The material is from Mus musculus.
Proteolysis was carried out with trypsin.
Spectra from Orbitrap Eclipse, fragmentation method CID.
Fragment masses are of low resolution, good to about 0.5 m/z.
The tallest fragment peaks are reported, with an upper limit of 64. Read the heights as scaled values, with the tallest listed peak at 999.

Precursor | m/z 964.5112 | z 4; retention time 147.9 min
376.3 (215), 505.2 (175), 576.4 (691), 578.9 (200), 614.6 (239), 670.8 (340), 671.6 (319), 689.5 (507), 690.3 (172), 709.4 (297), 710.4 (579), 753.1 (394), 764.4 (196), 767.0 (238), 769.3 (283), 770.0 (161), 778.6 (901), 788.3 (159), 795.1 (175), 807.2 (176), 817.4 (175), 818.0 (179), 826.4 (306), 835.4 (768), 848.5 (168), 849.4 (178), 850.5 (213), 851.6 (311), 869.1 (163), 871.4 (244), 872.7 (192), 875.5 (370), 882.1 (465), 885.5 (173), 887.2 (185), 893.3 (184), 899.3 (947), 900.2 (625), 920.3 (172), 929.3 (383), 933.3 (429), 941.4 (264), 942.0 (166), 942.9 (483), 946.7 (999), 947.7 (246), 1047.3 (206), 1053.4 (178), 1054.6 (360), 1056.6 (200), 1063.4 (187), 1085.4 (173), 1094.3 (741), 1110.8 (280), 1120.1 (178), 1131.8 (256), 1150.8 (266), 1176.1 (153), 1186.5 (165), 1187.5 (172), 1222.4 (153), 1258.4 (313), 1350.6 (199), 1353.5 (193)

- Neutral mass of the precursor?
  Applying (m/z − 1.00728) × 4 yields 3854.016 Da.

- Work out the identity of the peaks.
  376.3 y1, 576.4 y3, 578.9 b8++, 670.8 b10++, 689.5 y4, 690.3 y4 13C, 709.4 y11++, 753.1 y12++, 778.6 b12++, 826.4 y5, 835.4 b13++, 899.3 b6 or b14++, 941.4 y6, 1063.4 b17++, 1094.3 y18++, 1131.8 b29+++, 1150.8 y19++, 1176.1 b19++, 1186.5 y9, 1258.4 y21++, 1350.6 y23++

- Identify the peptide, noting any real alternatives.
  [+229.1629]-AAEREIQEALSQLEEPTLISC[+57.0215]AGSTDHLLSK[+229.1629] (very strong)

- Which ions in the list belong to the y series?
  y1, y3, y4, y5, y6, y9, y11, y12, y18, y19, y21 and y23.

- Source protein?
  Huntingtin-interacting protein 1 (Hip1, Q8VD75), residues 622 to 652.

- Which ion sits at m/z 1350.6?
  m/z 1350.6 is due to y23++, that is, the last 23 residues (ALSQLEEPTLISCAGSTDHLLSK), charge 2+.

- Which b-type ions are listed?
  b8, b10, b12, b13, b17, b19 and b29.